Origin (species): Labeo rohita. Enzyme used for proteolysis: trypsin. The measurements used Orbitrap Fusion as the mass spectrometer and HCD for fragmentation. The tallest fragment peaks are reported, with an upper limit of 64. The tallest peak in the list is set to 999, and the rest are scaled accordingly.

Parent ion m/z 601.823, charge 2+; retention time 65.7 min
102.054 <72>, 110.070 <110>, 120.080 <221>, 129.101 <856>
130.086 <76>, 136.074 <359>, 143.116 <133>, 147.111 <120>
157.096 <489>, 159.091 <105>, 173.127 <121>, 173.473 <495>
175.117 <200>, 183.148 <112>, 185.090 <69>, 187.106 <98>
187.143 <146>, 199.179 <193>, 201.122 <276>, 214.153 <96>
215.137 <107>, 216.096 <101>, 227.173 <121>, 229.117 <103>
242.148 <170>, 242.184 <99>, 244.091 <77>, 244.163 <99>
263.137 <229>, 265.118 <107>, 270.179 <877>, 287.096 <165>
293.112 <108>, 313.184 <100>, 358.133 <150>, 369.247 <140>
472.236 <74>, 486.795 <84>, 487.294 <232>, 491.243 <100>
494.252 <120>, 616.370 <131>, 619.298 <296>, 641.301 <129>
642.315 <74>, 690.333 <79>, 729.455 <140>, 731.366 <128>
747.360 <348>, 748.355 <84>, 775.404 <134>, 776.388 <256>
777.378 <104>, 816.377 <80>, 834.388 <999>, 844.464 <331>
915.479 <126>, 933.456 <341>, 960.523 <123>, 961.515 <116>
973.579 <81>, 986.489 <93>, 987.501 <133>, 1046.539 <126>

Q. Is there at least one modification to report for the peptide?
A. Yes: carbamylation on the N-terminus.

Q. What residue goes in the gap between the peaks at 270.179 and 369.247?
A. The residue matching the gap of 99.068 is valine (V), residue mass 99.068.

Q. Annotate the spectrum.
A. 147.111 [y1 +K] | 491.243 [y4 +SQE] | 619.298 [y6 +GA] | 690.333 [y7 +A] | 747.360 [y8 +G] | 834.388 [y9 +S] | 933.456 [y10 +V] | 1046.539 [y11 +L] | 157.096 [b1 +(carb)-L] | 270.179 [b2 +L] | 369.247 [b3 +V] | 130.086 [y1-NH3] | 816.377 [y9-H2O] | 129.101 [a1] | 242.184 [a2] | 187.106 [VS internal] | 216.096 [SQ internal] | 102.054 [immonium E]

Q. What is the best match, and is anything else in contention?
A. (carb)-LLVSGAGASQEK - highly likely